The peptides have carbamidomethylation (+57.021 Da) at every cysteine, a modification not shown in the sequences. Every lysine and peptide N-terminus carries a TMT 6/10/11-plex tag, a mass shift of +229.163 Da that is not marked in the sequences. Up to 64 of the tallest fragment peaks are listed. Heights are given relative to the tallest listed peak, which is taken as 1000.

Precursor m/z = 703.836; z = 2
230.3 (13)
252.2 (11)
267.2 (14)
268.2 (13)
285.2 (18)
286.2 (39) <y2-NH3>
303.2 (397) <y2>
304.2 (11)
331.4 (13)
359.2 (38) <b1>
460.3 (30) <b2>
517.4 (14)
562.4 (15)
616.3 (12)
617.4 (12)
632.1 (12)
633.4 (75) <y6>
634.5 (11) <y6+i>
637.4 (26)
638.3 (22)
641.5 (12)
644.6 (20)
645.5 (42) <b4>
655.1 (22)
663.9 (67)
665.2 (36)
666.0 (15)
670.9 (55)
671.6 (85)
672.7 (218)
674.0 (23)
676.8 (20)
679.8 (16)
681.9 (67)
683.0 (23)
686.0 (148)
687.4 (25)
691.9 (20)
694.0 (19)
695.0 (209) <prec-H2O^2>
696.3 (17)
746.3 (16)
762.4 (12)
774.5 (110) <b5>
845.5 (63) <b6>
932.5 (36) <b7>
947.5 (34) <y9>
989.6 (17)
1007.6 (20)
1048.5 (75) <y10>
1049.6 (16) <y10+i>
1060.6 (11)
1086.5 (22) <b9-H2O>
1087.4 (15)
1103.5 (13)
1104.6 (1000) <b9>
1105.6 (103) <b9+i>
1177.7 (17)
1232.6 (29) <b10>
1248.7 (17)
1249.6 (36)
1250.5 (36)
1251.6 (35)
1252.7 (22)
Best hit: ETGQEASGDQR, 99%
Monoisotopic mass: 1405.6636 Da
Cleavages seen: 8 of 10
Measured neutral mass: 1405.657 Da
Stretches of unproven order: G3-Q4, G8-D9

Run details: The sample is from Homo sapiens. Protein digestion was performed with trypsin. MS/MS on Orbitrap Fusion Lumos, fragmentation by CID. Fragment m/z values are accurate only to about 0.5.